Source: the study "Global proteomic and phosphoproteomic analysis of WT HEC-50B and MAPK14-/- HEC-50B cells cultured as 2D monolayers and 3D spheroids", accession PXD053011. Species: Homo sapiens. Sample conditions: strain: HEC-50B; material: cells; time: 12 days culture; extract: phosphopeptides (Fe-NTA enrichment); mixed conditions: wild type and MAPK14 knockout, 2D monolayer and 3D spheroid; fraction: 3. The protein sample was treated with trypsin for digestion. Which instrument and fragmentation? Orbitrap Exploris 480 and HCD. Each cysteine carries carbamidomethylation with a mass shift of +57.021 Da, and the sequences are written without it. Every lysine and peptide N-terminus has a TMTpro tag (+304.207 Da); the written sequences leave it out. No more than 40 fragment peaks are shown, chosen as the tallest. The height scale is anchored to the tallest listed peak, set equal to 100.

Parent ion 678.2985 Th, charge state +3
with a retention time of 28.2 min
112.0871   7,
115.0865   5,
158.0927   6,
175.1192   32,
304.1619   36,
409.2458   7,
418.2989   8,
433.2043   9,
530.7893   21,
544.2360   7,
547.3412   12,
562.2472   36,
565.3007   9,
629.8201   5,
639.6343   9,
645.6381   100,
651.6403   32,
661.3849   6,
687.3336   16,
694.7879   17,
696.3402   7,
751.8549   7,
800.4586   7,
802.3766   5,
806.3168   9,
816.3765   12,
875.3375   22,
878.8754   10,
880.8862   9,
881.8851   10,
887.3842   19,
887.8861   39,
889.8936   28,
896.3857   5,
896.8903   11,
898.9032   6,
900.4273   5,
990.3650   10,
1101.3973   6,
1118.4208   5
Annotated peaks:
112.0871 → immonium R-NH3
158.0927 → y1-NH3
175.1192 → y1
304.1619 → y2
409.2458 → b5²⁺
418.2989 → b1
433.2043 → y3
530.7893 → b7²⁺
544.2360 → y4-H2O
547.3412 → b2
562.2472 → y4
565.3007 → b8-H3PO4²⁺
629.8201 → b9-H3PO4²⁺
645.6381 → precursor-H3PO4³⁺
661.3849 → b4
687.3336 → b10-H3PO4²⁺
694.7879 → y12-H3PO4²⁺
751.8549 → b11-H3PO4²⁺
800.4586 → b5-NH3
806.3168 → y6
816.3765 → b12-H3PO4²⁺
875.3375 → y7-H3PO4
990.3650 → y8-H3PO4
1118.4208 → y9-H3PO4
Call: LEGGRQDS[+79.9663]EDEEER
Probability correct: 99%
Modified residues: phosphorylation on S8
Share of listed intensity explained: 66%
Bond coverage: 10 of 13
Protein match: Polycomb group RING finger protein 6 (PCGF6, Q9BYE7)
Residues: 108-121
Taxon: Homo sapiens
Precursor neutral mass: 2031.874 Da